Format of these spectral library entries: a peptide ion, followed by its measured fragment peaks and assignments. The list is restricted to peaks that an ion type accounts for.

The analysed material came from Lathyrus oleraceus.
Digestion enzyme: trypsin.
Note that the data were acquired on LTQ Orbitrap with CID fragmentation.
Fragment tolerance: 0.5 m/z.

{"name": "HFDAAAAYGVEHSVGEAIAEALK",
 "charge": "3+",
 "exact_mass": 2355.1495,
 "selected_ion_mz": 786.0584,
 "productMz": [285.13, 635.51, 677.65, 679.15, 715.38, 757.07, 857.09, 901.61, 902.50, 904.46, 905.54, 913.68, 943.48, 979.12, 1000.59, 1003.45, 1036.76, 1087.58, 1088.49, 1110.07],
 "intensity": [12, 26, 10, 9, 15, 19, 36, 27, 12, 23, 12, 14, 21, 30, 16, 9, 100, 28, 11, 40],
 "assignment": ["b2", "b12++", "y13++", "b13++", "y7", "b15++", "b17++", "y9", "y9 M+1", "b9", "b9 M+1", "b18++", "y19++", "y20++", "y10", "b10", "y21++", "y11", "y11 M+1", "y22++"]}
Probability: 99%

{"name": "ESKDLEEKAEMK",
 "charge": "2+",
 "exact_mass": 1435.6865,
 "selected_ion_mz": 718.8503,
 "productMz": [278.13, 442.25, 478.22, 546.92, 606.38, 607.39, 654.63, 702.30, 710.02, 735.39, 813.32, 864.48, 865.48, 977.47, 978.51, 1092.49, 1093.60, 1141.50, 1159.53, 1160.56, 1272.55],
 "intensity": [5, 6, 2, 4, 4, 2, 11, 2, 100, 3, 2, 2, 1, 8, 4, 5, 1, 9, 4, 2, 3],
 "assignment": ["y2", "b4-H2O", "y4", "y9++", "y5", "y5 M+1", "y11++", "b6", "parent-H2O++", "y6", "b7-H2O", "y7", "y7 M+1", "y8", "y8 M+1", "y9", "y9 M+1", "b10-H2O", "b10", "b10 M+1", "b11-H2O"]}
Probability: 99%

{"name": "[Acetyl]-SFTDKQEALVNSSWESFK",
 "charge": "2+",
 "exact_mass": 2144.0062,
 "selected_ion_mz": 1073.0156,
 "productMz": [381.22, 492.28, 510.26, 696.31, 731.37, 732.39, 749.35, 750.45, 783.31, 784.38, 817.87, 826.97, 870.35, 871.40, 878.41, 884.65, 931.47, 934.80, 949.44, 984.43, 985.43, 1008.62, 1044.51, 1143.51, 1161.48, 1162.48, 1179.51, 1196.52, 1197.53, 1258.44, 1267.53, 1268.59, 1275.64, 1378.61, 1396.56, 1397.58, 1506.76, 1507.68, 1508.64, 1524.60, 1525.65, 1764.60],
 "intensity": [10, 6, 9, 13, 18, 8, 17, 6, 18, 11, 6, 40, 30, 9, 11, 8, 6, 8, 7, 100, 33, 19, 10, 10, 18, 7, 5, 44, 20, 5, 52, 29, 8, 7, 41, 24, 10, 27, 19, 26, 14, 5],
 "assignment": ["y3", "y4-H2O", "y4", "y5", "b6-H2O", "b6-H2O M+1", "b6", "b6 M+1", "y6", "y6 M+1", "y14-H2O++", "y14++", "y7", "y7 M+1", "b7", "y15++", "b8-H2O", "y16++", "b8", "y8", "y8 M+1", "y17++", "b9-H2O", "b10-H2O", "b10", "b10 M+1", "y10-NH3", "y10", "y10 M+1", "b11-NH3", "y11", "y11 M+1", "b11", "y12-H2O", "y12", "y12 M+1", "y13-H2O", "y13-NH3", "y13-NH3 M+1", "y13", "y13 M+1", "b15"]}
Probability: 99%

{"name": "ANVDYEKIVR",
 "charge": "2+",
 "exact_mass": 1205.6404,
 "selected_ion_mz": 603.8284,
 "productMz": [175.12, 186.03, 274.17, 387.31, 400.20, 404.38, 461.89, 502.39, 511.43, 515.37, 516.51, 546.26, 563.24, 568.52, 594.77, 644.42, 645.59, 675.20, 692.33, 693.21, 807.45, 808.40, 904.44, 922.48, 923.45, 933.42, 1021.55, 1022.54, 1032.46, 1033.53],
 "intensity": [8, 16, 16, 30, 9, 21, 23, 9, 100, 47, 13, 7, 7, 36, 24, 33, 8, 8, 10, 5, 65, 22, 7, 84, 29, 9, 24, 8, 13, 5],
 "assignment": ["y1", "b2", "y2", "y3", "b4", "y6++", "y7++", "y8-H2O++", "y8++", "y4", "y4 M+1", "b5-NH3", "b5", "y9++", "parent-H2O++", "y5", "y5 M+1", "b6-NH3", "b6", "b6 M+1", "y6", "y6 M+1", "y7-H2O", "y7", "y7 M+1", "b8", "y8", "y8 M+1", "b9", "b9 M+1"]}
Probability: 99%

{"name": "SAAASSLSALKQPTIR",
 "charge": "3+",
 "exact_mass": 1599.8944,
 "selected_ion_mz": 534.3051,
 "productMz": [159.07, 230.11, 486.37, 507.42, 558.28, 614.35, 650.89, 686.39, 713.08, 722.09],
 "intensity": [2, 2, 4, 2, 2, 4, 20, 18, 8, 100],
 "assignment": ["b2", "b3", "y4", "y9++", "b12++", "y5", "y12++", "y13++", "y14-H2O++", "y14++"]}
Probability: 99%

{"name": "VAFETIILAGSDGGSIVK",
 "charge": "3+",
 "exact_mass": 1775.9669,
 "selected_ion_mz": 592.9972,
 "productMz": [246.11, 444.46, 446.32, 479.97, 502.46, 508.37, 551.78, 560.30, 561.32, 661.29, 662.33, 666.59, 675.38, 744.33, 762.42, 763.50, 766.83, 774.37, 775.41, 803.81, 807.12, 816.13, 819.40, 820.43, 869.40, 872.42, 887.41, 888.42, 890.44],
 "intensity": [9, 37, 11, 100, 20, 23, 12, 31, 8, 22, 7, 10, 20, 13, 17, 7, 7, 31, 17, 21, 16, 98, 73, 32, 6, 13, 27, 15, 12],
 "assignment": ["y2", "b8++", "y4", "b9++", "y11++", "b10++", "b11++", "y6", "y6 M+1", "b6", "b6 M+1", "b14++", "y7", "y8-H2O", "y8", "y8 M+1", "b16++", "b7", "b7 M+1", "y16++", "b17-H2O++", "b17++", "y9", "y9 M+1", "b8-H2O", "y10-H2O", "b8", "b8 M+1", "y10"]}
Probability: 99%